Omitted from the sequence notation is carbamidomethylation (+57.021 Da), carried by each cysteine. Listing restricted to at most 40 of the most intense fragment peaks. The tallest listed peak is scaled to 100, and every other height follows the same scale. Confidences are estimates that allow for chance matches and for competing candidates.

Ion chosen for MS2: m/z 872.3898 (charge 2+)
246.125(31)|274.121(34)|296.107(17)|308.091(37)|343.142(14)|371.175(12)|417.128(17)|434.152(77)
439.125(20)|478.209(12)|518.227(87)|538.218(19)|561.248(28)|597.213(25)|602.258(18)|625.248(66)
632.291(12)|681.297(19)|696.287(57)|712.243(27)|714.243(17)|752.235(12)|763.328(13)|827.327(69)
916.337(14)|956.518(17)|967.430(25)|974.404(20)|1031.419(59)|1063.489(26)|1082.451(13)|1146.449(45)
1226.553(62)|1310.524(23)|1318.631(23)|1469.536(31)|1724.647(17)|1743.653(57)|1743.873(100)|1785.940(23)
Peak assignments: 308.091 -> y2; 518.227 -> y4; 681.297 -> y5; 602.258 -> b5; 1063.489 -> b9; 1226.553 -> b10
Best match: AICQEGKFEYPICE
Confidence: probable
Formula: C76H114N18O25S2
Monoisotopic mass: 1742.7644 Da
Error: +0.4 ppm
Intensity explained: 19%
Cleavages seen: 4 of 13
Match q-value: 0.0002
Source protein: Complement factor H-related protein 5 (CFHR5, Q9BXR6)
Residues: 556-569

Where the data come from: Source organism: Homo sapiens. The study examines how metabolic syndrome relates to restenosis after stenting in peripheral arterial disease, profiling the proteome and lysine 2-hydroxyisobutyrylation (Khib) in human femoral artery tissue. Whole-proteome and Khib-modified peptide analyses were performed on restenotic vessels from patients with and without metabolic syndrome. The proteins underwent trypsin digestion. MS/MS acquired on timsTOF Pro. Peaks come from MaxQuant's processed lists, in which most multiply charged fragments are given as 1+.